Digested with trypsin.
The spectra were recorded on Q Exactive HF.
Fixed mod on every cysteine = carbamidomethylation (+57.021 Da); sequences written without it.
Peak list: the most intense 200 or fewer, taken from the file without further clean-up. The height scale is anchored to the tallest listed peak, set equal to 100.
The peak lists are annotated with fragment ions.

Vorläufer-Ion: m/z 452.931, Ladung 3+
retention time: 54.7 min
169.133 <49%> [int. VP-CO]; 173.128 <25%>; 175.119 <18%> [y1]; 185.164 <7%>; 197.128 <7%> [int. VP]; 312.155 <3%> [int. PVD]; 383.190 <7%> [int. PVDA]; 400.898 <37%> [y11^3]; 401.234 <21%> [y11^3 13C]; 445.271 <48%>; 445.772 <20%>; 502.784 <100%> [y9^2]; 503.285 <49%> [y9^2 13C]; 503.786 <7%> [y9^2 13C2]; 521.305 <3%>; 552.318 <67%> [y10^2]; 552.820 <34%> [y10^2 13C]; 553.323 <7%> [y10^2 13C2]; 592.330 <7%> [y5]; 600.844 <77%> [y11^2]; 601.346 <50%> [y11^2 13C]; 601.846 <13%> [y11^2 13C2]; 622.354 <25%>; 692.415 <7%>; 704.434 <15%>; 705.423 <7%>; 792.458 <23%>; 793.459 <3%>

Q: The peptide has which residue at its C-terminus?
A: Arginine, written R.

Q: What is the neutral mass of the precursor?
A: That works out to 1355.771 Da: (m/z − 1.00728) × 3.

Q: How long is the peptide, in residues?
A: A total of 13 residues.

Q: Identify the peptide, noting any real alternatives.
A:
1. GVPVDAIIFGGRR [0.98]